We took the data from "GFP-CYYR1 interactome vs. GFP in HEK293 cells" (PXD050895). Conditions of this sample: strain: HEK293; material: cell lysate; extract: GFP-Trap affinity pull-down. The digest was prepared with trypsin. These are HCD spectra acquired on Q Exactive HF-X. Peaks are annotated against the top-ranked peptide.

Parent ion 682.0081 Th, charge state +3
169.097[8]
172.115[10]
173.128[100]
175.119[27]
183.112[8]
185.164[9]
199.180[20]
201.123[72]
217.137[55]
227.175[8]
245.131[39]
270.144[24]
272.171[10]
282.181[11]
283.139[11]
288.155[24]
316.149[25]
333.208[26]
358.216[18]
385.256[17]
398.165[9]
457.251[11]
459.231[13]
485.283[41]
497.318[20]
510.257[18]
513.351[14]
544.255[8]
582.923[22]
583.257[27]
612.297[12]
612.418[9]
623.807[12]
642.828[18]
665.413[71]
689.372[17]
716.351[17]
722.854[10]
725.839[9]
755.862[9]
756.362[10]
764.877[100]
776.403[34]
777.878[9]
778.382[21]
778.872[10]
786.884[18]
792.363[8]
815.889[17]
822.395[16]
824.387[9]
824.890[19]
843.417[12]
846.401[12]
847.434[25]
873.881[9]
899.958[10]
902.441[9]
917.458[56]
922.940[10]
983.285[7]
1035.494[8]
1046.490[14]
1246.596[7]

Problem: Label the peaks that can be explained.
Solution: {"173.128": "a(2)", "175.119": "y(1)", "183.112": "b(2)-H2O", "201.123": "b(2)", "270.144": "b(3)-H2O", "283.139": "internal PGQ", "288.155": "b(3)", "316.149": "internal SLD", "398.165": "internal DPGQ", "457.251": "y(4)", "459.231": "y(8)^2", "612.297": "internal PGQSLE", "623.807": "y(11)^2", "716.351": "y(13)^2", "756.362": "y(14)-NH3^2", "764.877": "y(14)^2", "822.395": "y(15)^2", "917.458": "y(8)", "1046.490": "y(9)"}

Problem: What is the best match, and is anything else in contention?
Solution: SLSLDPGQSLEPHPEGPQR [very strong, 99%]

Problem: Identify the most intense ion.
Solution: m/z 173.128 is identified as a(2), representing the first 2 residues (SL), charge 1+, minus CO.

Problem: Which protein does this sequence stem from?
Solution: FYVE, RhoGEF and PH domain-containing protein 1 (FGD1, P98174), residues 114 to 132.